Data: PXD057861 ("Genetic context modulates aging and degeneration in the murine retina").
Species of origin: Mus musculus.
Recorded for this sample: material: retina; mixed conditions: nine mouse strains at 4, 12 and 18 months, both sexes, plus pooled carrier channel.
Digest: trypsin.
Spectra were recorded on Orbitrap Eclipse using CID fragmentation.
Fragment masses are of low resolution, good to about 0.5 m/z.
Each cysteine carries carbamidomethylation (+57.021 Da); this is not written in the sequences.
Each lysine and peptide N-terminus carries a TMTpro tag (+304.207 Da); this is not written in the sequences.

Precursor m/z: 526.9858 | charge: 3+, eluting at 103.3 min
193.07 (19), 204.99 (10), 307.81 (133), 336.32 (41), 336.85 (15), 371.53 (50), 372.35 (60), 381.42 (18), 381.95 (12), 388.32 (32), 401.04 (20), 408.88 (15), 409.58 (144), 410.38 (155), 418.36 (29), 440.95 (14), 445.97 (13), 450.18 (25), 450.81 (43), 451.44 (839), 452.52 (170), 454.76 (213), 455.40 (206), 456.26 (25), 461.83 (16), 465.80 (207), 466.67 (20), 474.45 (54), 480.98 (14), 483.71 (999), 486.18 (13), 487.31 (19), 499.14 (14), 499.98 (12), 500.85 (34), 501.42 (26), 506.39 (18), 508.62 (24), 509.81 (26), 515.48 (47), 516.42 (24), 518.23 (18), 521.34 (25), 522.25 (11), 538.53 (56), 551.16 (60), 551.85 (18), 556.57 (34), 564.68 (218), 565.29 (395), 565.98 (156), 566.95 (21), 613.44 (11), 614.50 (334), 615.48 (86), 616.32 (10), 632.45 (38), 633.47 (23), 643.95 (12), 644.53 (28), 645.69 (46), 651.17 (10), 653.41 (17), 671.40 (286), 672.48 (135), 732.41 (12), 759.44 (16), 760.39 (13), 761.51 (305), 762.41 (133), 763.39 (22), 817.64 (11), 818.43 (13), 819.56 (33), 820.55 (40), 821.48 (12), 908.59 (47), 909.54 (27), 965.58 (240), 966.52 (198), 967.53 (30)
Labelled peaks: 451.44 y1 +K | 614.50 y2 +Y | 307.81 y2++ | 671.40 y3 +G | 336.32 y3++ | 409.58 y4++ +F | 418.36 b1 +L | 632.45 b3 +LT | 761.51 b4 +E | 908.59 b5 +F | 454.76 b5++ | 965.58 b6 +G | 483.71 b6++ | 565.29 b7++ +Y | 372.35 b4-H2O++ | 452.52 y1 M+1 | 615.48 y2 M+1 | 672.48 y3 M+1 | 762.41 b4 M+1 | 909.54 b5 M+1
Best hit: LLTEFGYK [confident]
Modifications: only the fixed ones
Protein's organism: Mus musculus
Specificity: one end was not made by the enzyme
Order not fixed by the main ion series: L2-T3